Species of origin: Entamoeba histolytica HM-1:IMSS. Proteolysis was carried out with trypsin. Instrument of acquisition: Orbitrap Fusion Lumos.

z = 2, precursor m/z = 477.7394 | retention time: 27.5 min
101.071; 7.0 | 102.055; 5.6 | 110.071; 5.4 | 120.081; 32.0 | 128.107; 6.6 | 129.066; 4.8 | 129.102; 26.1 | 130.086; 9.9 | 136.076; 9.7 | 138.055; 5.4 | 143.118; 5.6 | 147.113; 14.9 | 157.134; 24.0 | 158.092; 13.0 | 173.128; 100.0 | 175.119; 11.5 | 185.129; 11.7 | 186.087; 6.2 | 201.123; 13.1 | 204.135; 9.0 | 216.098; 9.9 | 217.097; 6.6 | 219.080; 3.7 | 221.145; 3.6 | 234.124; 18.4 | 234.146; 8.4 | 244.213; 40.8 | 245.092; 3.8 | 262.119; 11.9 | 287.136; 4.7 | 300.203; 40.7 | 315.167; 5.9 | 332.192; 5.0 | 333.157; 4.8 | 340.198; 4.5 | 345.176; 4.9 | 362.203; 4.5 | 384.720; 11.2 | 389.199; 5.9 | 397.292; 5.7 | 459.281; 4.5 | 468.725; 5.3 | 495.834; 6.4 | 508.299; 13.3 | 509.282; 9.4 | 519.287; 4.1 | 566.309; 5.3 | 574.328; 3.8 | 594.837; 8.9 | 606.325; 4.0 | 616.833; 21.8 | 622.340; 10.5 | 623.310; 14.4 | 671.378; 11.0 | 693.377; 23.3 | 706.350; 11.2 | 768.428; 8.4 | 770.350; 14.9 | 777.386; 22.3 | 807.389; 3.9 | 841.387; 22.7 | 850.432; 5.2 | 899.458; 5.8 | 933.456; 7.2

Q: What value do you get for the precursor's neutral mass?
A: Applying (m/z − 1.00728) × 2 yields 953.464 Da.

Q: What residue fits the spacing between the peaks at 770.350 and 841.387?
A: It works out to 71.037, which fits alanine (A) (residue mass 71.037).

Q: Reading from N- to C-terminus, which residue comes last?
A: Residue: lysine (K).

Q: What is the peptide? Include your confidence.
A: IAM(+15.99)NFQSK
Certainty: 99%
Not ruled out: n/a

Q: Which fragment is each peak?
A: 120.081 (Imm-F), 129.102 (y1-H2O), 157.134 (a2), 841.387 (y7), 777.386 (y7-CH4SO), 770.350 (y6), 147.113 (y1), 623.310 (y5), 185.129 (b2), 706.350 (y6-CH4SO), 130.086 (y1-NH3), 234.146 (y2), 101.071 (Imm-Q), 345.176 (y3-NH3), 362.203 (y3)
Probably co-isolated: NFANPHVR, charge 2, m/z 477.75; its peaks: 175.119 (y1), 262.119 (b2), 333.157 (b3), 508.299 (y4), 622.340 (y5), 693.377 (y6)